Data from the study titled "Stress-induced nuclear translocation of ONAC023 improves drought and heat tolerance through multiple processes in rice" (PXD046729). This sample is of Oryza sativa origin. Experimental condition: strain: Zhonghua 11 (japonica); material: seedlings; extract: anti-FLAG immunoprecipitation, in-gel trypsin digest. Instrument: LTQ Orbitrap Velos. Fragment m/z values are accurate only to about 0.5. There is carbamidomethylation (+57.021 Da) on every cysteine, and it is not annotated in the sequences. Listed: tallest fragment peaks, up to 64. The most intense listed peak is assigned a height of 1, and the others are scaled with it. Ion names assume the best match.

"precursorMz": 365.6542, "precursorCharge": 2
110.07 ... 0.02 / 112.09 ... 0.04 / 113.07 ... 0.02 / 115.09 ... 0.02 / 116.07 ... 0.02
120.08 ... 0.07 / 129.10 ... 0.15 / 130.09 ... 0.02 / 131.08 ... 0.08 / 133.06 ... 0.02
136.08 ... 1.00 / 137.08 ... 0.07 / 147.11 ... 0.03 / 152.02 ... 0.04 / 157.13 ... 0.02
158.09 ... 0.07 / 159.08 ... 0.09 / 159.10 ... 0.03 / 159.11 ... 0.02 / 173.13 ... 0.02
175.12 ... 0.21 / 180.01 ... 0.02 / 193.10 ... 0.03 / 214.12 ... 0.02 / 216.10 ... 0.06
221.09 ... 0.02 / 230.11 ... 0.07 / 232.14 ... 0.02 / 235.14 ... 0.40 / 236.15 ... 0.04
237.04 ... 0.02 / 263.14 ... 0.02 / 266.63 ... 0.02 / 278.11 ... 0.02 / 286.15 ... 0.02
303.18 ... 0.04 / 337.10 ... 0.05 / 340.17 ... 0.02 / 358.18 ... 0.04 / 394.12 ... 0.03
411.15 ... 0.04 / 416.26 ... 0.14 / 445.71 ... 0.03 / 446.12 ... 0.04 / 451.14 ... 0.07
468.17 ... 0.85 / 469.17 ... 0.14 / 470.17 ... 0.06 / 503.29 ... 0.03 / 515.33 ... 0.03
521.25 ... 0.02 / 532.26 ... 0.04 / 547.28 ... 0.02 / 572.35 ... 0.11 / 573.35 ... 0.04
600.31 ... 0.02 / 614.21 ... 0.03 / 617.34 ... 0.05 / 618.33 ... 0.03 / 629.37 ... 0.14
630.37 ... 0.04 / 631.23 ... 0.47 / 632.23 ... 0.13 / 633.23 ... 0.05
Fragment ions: -
Possible identities: not identified